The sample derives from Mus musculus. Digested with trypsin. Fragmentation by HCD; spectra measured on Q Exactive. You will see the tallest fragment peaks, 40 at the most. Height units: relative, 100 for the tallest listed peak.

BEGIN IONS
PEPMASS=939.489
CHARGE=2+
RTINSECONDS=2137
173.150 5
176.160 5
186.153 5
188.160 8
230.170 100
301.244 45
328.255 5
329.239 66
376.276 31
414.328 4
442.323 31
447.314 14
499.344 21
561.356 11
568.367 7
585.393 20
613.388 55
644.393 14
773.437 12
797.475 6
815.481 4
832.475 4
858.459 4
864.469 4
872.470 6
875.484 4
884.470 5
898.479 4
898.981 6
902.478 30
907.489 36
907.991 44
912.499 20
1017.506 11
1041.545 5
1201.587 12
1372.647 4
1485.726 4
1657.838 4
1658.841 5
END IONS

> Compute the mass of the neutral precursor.
Neutral mass = 2 × (m/z − 1.00728) = 1876.963 Da.

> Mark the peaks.
y1 (376.276) | y2 (447.314) | y3 (561.356) | b1 (329.239) | b2 (442.323) | b3 (499.344) | b4 (613.388) | b6 (797.475) | b7 (912.499) | b8 (1041.545) | y4-CH4SO (644.393) | y5-CH4SO (773.437) | y6-CH4SO (902.478) | y7-CH4SO (1017.506) | y9-CH4SO (1201.587) | y11-CH4SO (1372.647) | a1 (301.244) | a2 (414.328) | a4 (585.393) | precursor-CH4SO 2+ (907.489) | tag ion (230.170) | precursor-CH4SO 2+ iso1 (907.991)

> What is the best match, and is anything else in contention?
(tmt)-VLGNPSN(deam)EEM(ox)NAK(tmt)
How sure: 98%
Other possibilities: -

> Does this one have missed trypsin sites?
Missed sites: 0.

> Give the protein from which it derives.
Myosin light chain 1/3, skeletal muscle isoform (Myl1, P05977), residues 88 to 100.

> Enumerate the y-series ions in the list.
y1, y2 and y3.